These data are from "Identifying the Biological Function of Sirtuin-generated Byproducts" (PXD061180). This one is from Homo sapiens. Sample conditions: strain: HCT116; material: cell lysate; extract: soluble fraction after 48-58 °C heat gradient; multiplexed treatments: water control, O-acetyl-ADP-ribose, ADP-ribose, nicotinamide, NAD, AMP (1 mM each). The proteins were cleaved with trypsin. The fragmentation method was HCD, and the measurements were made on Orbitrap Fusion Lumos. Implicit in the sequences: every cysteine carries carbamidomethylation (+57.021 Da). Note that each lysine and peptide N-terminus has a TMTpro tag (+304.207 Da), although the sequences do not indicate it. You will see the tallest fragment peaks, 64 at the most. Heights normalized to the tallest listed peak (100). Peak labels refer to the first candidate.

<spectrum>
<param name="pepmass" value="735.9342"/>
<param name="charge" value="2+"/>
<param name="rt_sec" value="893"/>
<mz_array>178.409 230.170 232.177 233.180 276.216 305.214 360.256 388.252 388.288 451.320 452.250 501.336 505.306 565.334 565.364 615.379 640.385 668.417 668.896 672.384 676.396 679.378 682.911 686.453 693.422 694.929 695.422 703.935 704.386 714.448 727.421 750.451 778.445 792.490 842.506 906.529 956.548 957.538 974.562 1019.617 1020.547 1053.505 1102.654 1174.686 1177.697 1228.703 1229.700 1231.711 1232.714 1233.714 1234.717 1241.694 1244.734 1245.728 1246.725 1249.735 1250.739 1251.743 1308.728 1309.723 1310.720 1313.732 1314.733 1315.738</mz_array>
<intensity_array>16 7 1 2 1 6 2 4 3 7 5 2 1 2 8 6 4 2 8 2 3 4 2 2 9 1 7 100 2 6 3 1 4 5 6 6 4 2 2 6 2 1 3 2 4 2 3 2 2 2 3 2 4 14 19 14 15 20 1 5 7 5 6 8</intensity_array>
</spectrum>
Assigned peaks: 703.935 is parent-CH4SO²⁺, 693.422 is y3, 565.364 is y2, 451.320 is y1, 714.448 is b4-CH4SO, 1019.617 is y6, 842.506 is b5-CH4SO, 615.379 is b3-CH4SO, 305.214 is intact tag, 906.529 is y5, 452.250 is b1, 792.490 is y4, 679.378 is b3, 778.445 is b4, 956.548 is b6-CH4SO, 727.421 is parent-NH3²⁺, 676.396 is y3-NH3, 501.336 is b2-CH4SO, 1020.547 is b6, 565.334 is b2, 750.451 is a4
Call: M(ox)LNVQNK, 0.99
Mods: oxidation on M1
Chemical formula: C51[13C]14H113N13[15N]4O18S
Theoretical neutral mass: 1469.8521 Da
Precursor mass error: +1.2 ppm
Backbone bonds with an ion: 6 of 6
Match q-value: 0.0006
Termini: one end was not made by the enzyme